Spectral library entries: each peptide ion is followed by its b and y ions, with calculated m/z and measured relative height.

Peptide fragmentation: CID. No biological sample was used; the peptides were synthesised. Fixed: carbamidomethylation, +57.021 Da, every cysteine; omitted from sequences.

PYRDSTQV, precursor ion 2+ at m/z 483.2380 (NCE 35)
• 246.145:3 y2
• 261.123:2 b2
• 347.193:4 y3
• 353.180:1 y6++
• 360.669:5 b6++
• 417.224:12 b3
• 424.698:100 b7++
• 434.225:8 y4
• 532.251:7 b4
• 619.283:8 b5
• 705.353:9 y6
• 720.331:14 b6
• 848.390:10 b7
• 868.416:2 y7

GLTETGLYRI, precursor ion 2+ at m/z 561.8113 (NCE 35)
• 272.160:3 b3
• 288.203:11 y2
• 401.203:4 b4
• 451.266:18 y3
• 476.759:17 y8++
• 496.264:100 b9++
• 502.251:13 b5
• 621.372:23 y5
• 672.356:9 b7
• 722.420:17 y6
• 835.420:7 b8
• 851.462:6 y7
• 952.510:7 y8
• 991.521:12 b9

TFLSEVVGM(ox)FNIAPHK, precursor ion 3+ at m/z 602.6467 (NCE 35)
• 249.123:9 b2
• 362.207:3 b3
• 381.224:2 y3
• 452.262:2 y4
• 487.250:1 y8++
• 515.761:4 y9++
• 565.346:4 y5
• 578.282:4 b5
• 614.829:5 y11++
• 677.350:2 b6
• 679.389:4 y6
• 722.866:32 y13++
• 776.419:1 b7
• 779.408:100 y14++
• 852.943:2 y15++

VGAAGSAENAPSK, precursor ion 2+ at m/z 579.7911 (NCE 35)
• 228.134:16 b3
• 234.145:3 y2
• 299.171:19 b4
• 323.164:2 y6++
• 331.198:46 y3
• 356.193:8 b5
• 358.682:3 y7++
• 402.235:17 y4
• 443.225:5 b6
• 466.228:10 y10++
• 501.746:36 y11++
• 514.262:14 b7
• 516.278:16 y5
• 530.257:27 y12++
• 643.305:5 b8
• 645.320:27 y6
• 716.357:38 y7
• 757.348:8 b9
• 803.389:35 y8
• 828.385:27 b10
• 860.411:100 y9
• 925.437:3 b11
• 931.448:30 y10
• 1002.485:5 y11
• 1012.469:3 b12
• 1059.506:5 y12